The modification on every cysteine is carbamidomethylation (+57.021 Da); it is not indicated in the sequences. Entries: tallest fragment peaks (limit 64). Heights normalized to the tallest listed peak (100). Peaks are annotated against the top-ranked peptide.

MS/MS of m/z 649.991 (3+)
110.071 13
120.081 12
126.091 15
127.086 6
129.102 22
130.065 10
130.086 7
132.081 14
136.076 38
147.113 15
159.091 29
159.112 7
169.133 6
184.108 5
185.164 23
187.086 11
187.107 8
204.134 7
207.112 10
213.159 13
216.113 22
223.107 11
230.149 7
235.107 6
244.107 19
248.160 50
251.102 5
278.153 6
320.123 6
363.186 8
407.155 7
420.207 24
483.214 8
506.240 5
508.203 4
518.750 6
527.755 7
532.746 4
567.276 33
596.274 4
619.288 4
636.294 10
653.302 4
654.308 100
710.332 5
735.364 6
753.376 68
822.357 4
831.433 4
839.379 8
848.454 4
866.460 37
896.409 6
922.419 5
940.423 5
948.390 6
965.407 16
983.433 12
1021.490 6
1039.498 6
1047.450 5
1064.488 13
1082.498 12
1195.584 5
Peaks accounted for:
- y(6), 654.308
- y(7), 753.376
- y(2), 248.160
- y(8), 866.460
- y(5), 567.276
- immonium W, 159.091
- y(4), 420.207
- internal-VL-CO, 185.164
- y(1)-H2O, 129.102
- a(2), 216.113
- b(2), 244.107
- y(1), 147.113
- b(10)-H2O, 1064.488
- immonium H, 110.071
- internal-VL, 213.159
- immonium F, 120.081
- b(9), 983.433
- b(10), 1082.498
- y(6)-H2O, 636.294
- internal-SF-CO, 207.112
- y(3), 363.186
- b(9)-H2O^2, 483.214
- internal-SV, 187.107
- b(7), 839.379
- internal-SFGD, 407.155
- y(1)-NH3, 130.086
- internal-SV-CO, 159.112
- y(2)-H2O, 230.149
- y(7)-H2O, 735.364
- internal-SF, 235.107
- internal-FGD, 320.123
- b(11), 1195.584
- b(6), 710.332
- y(8)-H2O, 848.454
- b(7)-NH3, 822.357
- b(10)-H2O^2, 532.746
Ranked matches:
* GWSK[Carbamyl]HAEGSVLVSFGDTK (probable)
Monoisotopic mass: 1946.9486 Da
Bond coverage: 12 of 17
From protein: Ribonuclease PH (rph, Q9S2H7)
Organism: Streptomyces coelicolor
Measured neutral mass: 1946.951 Da
Order taken from the database: G1-W2, S3-A6, G8-S9

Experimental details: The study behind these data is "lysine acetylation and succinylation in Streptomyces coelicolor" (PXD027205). The biological source of the sample is Streptomyces coelicolor. Sample details: strain: M145; material: mycelium cells; medium: TSB with 50 mM glucose; time: log phase, 2 days. The sample was digested using trypsin. Fragment spectra were generated by HCD and measured on Q Exactive HF-X.